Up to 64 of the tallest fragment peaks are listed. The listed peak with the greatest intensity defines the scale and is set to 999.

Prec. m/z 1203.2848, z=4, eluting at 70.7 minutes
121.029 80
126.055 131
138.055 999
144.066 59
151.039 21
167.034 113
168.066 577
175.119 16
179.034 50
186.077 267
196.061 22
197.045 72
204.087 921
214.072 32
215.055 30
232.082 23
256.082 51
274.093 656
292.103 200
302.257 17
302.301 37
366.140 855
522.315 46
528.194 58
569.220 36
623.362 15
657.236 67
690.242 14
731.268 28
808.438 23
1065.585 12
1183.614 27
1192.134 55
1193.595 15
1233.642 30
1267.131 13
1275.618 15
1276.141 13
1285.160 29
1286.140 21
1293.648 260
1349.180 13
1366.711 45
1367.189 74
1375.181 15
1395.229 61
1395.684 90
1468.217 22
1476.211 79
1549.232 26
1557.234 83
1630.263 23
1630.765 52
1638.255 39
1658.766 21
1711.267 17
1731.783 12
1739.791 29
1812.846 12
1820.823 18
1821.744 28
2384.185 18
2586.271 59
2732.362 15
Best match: none found
Precursor neutral mass: 4809.110 Da

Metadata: The sample was taken from Homo sapiens. The proteins were cleaved with trypsin. Peptides were fragmented with HCD and the spectra were recorded on Q Exactive HF.